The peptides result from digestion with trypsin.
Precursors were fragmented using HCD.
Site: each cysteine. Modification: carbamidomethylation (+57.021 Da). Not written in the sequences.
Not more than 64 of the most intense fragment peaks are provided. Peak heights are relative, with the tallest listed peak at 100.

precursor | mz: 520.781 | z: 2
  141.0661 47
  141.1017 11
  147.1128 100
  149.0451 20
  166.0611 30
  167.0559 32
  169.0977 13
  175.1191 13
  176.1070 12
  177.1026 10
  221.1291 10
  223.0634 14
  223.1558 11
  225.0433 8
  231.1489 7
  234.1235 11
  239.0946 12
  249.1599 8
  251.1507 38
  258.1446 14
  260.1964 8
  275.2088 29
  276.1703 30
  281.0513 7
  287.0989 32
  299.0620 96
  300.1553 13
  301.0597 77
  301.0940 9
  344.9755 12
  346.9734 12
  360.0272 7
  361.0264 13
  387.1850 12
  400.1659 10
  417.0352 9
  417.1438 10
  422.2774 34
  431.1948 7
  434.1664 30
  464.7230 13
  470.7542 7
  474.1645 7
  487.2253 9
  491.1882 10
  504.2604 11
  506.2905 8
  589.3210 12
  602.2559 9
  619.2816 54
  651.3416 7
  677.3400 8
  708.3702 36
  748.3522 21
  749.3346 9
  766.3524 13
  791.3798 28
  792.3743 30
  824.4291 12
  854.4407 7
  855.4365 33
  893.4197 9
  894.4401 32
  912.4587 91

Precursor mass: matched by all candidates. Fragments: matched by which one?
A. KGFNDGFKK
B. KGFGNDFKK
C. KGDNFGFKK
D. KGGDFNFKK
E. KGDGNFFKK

B; KGFGNDFKK.

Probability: 0.99
Peak annotations:
147.1128  y(1)
169.0977  b(2)-NH3
275.2088  y(2)
287.0989  internal GND
422.2774  y(3)
434.1664  internal FGND
487.2253  b(5)-NH3
504.2604  b(5)
602.2559  b(6)-NH3
619.2816  b(6)
651.3416  y(5)
708.3702  y(6)
748.3522  b(7)-H2O
749.3346  b(7)-NH3
766.3524  b(7)
855.4365  y(7)
894.4401  b(8)
912.4587  y(8)